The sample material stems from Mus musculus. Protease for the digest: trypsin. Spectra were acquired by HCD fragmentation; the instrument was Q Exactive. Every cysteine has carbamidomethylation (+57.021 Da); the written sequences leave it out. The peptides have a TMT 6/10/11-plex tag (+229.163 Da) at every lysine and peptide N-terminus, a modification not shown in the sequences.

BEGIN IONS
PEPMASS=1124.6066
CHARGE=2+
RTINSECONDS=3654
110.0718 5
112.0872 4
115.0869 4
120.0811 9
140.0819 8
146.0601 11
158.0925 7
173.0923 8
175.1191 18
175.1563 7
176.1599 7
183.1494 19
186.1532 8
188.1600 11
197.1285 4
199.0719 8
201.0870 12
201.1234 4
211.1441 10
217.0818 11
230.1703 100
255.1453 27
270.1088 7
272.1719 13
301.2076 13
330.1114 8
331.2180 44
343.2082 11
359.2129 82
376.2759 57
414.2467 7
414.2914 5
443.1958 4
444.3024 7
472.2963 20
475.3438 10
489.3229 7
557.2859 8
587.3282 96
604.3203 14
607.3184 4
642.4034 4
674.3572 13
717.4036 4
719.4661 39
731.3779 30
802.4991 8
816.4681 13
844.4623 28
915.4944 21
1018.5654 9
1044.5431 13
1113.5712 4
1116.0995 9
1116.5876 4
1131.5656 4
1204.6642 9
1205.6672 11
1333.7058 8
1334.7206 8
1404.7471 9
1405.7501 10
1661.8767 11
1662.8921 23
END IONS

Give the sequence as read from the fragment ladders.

The neutral mass is 2247.199 Da for the 2+ precursor at m/z 1124.6066.

From a start of water plus a proton (19.018), the y ions read from the C-terminal end:
y1 175.1191: +156.1013 = R
y2 272.1719: +97.0528 = P
y3 343.2082: +71.0363 = A
y4 414.2467: +71.0385 = A
y5 604.3203: +190.0736 = W(+3.99)
y6 717.4036: +113.0833 = L/I
y(n) 1018.5654: +301.1618 = residues not identified by this step
y(n) 1204.6642: +186.0988 = maybe W, or S + V; order not shown
y(n) 1333.7058: +129.0416 = E
y(n) 1404.7471: +71.0413 = A
y(n) 1661.8767: +257.1296 = maybe A + W, or R + T; order not shown
Difference between MH+ and the last y ion: 586.33 = residues not identified by this step

b ladder, read from the N-terminal end, beginning with a proton (1.007):
b1 359.2129: +358.2056 = E with the terminal +229.16
b2 472.2963: +113.0834 = L/I
b3 587.3282: +115.0319 = D
b4 674.3572: +87.0290 = S
b5 731.3779: +57.0207 = G
b6 844.4623: +113.0844 = L/I
b7 915.4944: +71.0321 = A
b8 1044.5431: +129.0487 = E
b9 1131.5656: +87.0225 = S

The complement of y 1018.5654 lies 99.08 from b 1131.5656: V

What the steps support is ELDSGLAESV<301.1618>LW[Trp->Kynurenin]AAPR; they leave the rest open. L stands for leucine or isoleucine, which have the same mass.

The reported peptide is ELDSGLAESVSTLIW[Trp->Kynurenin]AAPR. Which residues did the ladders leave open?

The gap of 301.1618 is STL, calculated 301.164.
The peptide's calculated mass is 2247.195 Da.

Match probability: 0.90
Ion assignments: y1 175.12; y2 272.17; y3 343.21; y4 414.25; y5 604.32; y6 717.40; y9 1018.57; y11 1204.66; y12 1333.71; y13 1404.75; y16 1661.88; b1 359.21; b2 472.30; b3 587.33; b4 674.36; b5 731.38; b6 844.46; b7 915.49; b8 1044.54; b9 1131.57; y1-NH3 158.09; y2-NH3 255.15; b9-H2O 1113.57; a1 331.22; a2 444.30; a6 816.47; p-NH3++ 1116.10; internal AE-CO 173.09; internal ES-H2O 199.07; internal AE 201.09; internal ES 217.08; immonium R-NH3 112.09; tag ion 230.17; y11 isotope 1205.67; y12 isotope 1334.72; y13 isotope 1405.75